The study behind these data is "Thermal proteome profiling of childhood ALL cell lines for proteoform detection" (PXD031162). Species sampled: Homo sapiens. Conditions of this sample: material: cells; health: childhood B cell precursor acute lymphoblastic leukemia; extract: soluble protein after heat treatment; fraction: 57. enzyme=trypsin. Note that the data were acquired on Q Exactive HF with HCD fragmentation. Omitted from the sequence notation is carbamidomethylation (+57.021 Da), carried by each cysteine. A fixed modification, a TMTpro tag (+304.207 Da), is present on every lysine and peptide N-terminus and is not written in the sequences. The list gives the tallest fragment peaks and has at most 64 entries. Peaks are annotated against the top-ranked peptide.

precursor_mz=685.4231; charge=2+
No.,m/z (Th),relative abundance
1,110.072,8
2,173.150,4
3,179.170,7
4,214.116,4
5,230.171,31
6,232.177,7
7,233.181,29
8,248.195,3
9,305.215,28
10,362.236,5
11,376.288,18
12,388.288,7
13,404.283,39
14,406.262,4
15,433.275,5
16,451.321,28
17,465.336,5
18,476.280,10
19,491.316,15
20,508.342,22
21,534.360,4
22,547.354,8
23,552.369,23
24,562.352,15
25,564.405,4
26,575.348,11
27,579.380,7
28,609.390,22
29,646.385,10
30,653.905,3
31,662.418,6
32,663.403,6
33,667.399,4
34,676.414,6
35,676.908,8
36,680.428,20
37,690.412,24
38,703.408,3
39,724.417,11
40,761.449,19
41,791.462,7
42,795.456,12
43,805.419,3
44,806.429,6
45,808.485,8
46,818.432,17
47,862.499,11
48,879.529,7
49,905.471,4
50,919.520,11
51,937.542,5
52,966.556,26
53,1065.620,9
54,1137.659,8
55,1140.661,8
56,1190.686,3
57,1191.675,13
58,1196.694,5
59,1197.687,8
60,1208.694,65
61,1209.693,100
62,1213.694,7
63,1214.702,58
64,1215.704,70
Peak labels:
  305.22 tag ion
  376.29 a1
  404.28 b1
  451.32 y1
  491.32 b2
  508.34 y2
  534.36 a3
  562.35 b3
  609.39 y3
  662.42 y4-H2O
  663.40 y4-NH3
  676.41 precursor-H2O²⁺
  676.91 precursor-NH3²⁺
  680.43 y4
  690.41 b4
  761.45 b5
  791.46 y5-NH3
  808.49 y5
  862.50 b6
  879.53 y6
  919.52 b7
  966.56 y7
Interpretation: VSAQATGK
Chance of being right: 0.99
Mods: only the fixed ones; Precursor error: +6.9 ppm; Matched intensity: 36%; Backbone bonds with an ion: 7 of 7; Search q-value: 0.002; Protein match: Alanine--tRNA ligase, cytoplasmic (AARS1, P49588); Protein's organism: Homo sapiens; Measured neutral mass: 1368.832 Da; Cleavage: one end was not made by the enzyme; Residues whose order the peaks leave open: none